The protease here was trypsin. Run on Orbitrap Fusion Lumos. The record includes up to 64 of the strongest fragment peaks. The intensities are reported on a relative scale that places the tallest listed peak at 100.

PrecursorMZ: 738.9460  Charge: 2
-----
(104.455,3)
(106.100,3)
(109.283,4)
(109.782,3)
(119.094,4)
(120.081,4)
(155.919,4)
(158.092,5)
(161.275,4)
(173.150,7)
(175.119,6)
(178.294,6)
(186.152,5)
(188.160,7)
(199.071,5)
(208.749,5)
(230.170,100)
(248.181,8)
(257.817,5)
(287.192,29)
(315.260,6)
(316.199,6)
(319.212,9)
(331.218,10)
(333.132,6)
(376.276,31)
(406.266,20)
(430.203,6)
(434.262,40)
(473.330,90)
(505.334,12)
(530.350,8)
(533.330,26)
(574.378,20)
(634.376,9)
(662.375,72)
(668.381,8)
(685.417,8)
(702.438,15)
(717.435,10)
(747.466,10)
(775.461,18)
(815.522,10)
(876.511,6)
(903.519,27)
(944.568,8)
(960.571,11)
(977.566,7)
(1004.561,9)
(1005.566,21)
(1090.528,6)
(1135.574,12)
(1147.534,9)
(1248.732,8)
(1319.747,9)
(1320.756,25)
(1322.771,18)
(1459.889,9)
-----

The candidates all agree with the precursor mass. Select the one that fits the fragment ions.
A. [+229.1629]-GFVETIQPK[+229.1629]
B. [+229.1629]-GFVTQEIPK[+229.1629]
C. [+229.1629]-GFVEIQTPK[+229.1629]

(C)

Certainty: 99%
Ion assignments:
- 120.081: imm. F
- 230.170: intact tag
- 287.192: b(1)
- 376.276: y(1)
- 406.266: a(2)
- 434.262: b(2)
- 473.330: y(2)
- 505.334: a(3)
- 533.330: b(3)
- 574.378: y(3)
- 634.376: a(4)
- 662.375: b(4)
- 685.417: y(4)-NH3
- 702.438: y(4)
- 747.466: a(5)
- 775.461: b(5)
- 815.522: y(5)
- 903.519: b(6)
- 944.568: y(6)
- 1004.561: b(7)